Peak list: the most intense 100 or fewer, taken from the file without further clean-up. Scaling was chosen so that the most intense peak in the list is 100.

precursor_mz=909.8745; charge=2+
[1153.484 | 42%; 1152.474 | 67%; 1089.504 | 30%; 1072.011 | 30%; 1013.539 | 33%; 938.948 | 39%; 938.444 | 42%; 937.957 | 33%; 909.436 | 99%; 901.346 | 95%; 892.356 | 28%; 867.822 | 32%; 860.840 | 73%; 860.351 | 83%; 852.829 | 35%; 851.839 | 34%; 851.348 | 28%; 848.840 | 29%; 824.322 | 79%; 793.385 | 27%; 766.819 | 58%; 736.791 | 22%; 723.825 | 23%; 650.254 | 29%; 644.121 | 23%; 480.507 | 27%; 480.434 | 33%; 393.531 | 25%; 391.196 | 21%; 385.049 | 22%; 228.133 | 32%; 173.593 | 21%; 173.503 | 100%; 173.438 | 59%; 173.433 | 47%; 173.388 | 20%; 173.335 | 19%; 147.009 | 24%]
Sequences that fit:
- VQYEM[Oxidation]PLC[Carboxymethyl]DDESTSK | 90%
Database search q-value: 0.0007; Neutral mass: 1817.734 Da
Peak annotations:
b2: 228.133
b3: 391.196
y11++: 650.254
y10: 1152.474
y10 M+1: 1153.484

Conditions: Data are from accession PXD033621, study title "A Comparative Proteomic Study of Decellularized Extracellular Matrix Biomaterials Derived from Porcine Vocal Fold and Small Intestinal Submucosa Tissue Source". Derived from Sus scrofa. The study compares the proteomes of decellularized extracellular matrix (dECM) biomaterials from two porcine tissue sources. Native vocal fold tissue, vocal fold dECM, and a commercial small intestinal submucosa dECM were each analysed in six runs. Sample conditions: material: vocal fold; treatment: native (not decellularized). Proteolytic enzyme: trypsin. Instrument = Orbitrap Fusion.